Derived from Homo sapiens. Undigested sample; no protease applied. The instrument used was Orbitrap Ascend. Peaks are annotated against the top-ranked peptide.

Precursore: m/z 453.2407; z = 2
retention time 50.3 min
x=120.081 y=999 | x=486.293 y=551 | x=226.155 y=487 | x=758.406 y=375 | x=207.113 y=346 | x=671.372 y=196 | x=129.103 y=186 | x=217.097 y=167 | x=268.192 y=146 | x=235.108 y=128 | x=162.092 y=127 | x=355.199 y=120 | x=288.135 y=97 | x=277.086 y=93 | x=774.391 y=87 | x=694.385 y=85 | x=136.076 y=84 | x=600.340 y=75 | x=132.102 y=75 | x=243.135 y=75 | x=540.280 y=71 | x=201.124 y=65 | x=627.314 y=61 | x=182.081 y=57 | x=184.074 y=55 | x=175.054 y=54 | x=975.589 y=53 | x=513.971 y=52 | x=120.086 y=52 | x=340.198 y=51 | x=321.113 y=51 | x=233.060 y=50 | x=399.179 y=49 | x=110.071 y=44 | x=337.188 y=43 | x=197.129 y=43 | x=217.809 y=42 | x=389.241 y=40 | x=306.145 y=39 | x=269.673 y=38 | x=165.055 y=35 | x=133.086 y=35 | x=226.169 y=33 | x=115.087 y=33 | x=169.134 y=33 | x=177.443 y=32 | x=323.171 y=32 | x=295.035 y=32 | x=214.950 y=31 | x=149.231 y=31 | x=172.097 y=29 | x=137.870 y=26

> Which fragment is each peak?
ion	m/z
imm(F)	120.081
y4	486.293
int PK	226.155
y7	758.406
a2	207.113
y6	671.372
b2-18	217.097
b2	235.108
int PKE	355.199
b3-18	288.135
y5	600.340
y1	132.102
y2-18	243.135
int NPK	340.198
int PKE-18	337.188
y3	389.241
b3	306.145
b6^2	323.171

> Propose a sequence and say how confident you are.
FSANPKEL, 99%

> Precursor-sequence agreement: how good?
Against the calculated m/z of 453.2400, the error is +1.6 ppm.

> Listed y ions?
y1, y3, y4, y5, y6 and y7.

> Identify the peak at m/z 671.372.
m/z 671.372, ion y6, the last 6 residues (ANPKEL), charge 1+.

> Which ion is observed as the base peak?
The ion imm(F) accounts for m/z 120.081: the immonium ion of phenylalanine.